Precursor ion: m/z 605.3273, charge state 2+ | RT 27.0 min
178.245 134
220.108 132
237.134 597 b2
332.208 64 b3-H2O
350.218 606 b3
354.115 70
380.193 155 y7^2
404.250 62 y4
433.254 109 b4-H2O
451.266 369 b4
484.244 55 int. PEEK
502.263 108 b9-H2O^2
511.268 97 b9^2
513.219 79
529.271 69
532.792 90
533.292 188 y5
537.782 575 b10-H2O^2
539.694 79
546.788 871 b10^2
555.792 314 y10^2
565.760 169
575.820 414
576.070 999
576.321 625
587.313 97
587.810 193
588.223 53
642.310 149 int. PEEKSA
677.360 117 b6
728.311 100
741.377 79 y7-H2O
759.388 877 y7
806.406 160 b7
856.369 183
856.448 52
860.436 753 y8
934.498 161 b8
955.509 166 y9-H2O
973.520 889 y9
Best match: VHLTPEEKSAV
Posterior probability: 0.99
Not ruled out: none in contention
Elemental formula: C53H88N14O18
Mass error: -0.0 ppm
Matched intensity: 68%
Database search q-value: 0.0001
Source protein: Hemoglobin subunit beta (HBB, P68871)
Protein positions: 2-12
Precursor neutral mass: 1208.640 Da
Residues the ladder does not order: P5-E6

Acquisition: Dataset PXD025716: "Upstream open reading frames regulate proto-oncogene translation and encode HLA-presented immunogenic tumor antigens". Organism(s): Homo sapiens. Sample conditions: material: CD34-enriched hematopoietic progenitor cells from mobilized blood; clinical group: benign (no hematological malignancy); extract: HLA class I peptides (W6/32 immunoaffinity); method: nano-LC-MS/MS, Orbitrap Fusion Lumos, CID, positive. The workflow contained no protease digestion step. Fragmentation method: CID.